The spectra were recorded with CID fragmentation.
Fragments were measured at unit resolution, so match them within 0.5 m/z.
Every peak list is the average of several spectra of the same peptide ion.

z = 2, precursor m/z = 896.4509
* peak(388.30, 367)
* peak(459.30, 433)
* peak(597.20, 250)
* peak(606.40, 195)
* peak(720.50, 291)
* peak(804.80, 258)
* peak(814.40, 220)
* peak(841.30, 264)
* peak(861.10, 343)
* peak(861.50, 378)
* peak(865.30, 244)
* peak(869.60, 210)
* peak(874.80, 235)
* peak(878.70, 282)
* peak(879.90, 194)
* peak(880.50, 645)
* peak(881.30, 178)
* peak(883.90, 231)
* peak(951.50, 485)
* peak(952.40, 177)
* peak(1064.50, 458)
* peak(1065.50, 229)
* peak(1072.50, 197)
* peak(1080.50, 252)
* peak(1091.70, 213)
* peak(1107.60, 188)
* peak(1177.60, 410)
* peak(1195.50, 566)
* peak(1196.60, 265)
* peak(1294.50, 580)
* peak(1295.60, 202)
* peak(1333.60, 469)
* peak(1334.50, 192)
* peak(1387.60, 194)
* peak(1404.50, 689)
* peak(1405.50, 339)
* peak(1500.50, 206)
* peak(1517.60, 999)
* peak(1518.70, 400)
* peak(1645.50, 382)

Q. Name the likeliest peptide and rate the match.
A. {"GDILVVDEAC[Carbamidomethyl]NFAIQK": "near certain, 99%"}

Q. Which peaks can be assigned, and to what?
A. 388.30 y3, 459.30 y4, 597.20 b6, 606.40 y5, 720.50 y6, 841.30 b8, 880.50 y7, 951.50 y8, 952.40 y8 isotope, 1072.50 b10, 1080.50 y9, 1195.50 y10, 1196.60 y10 isotope, 1294.50 y11, 1295.60 y11 isotope, 1333.60 b12, 1334.50 b12 isotope, 1387.60 b13-NH3, 1404.50 b13, 1405.50 b13 isotope, 1500.50 b14-NH3, 1517.60 b14, 1518.70 b14 isotope

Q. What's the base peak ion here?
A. That peak, m/z 1517.60, is b14: the first 14 residues (GDILVVDEACNFAI), charge 1+.

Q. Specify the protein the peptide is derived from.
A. Serine palmitoyltransferase 1 (lcb1, O59682), residues 211 to 226.

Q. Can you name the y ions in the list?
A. y3, y4, y5, y6, y7, y8, y9, y10 and y11.

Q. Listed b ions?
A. b6, b8, b10, b12, b13 and b14.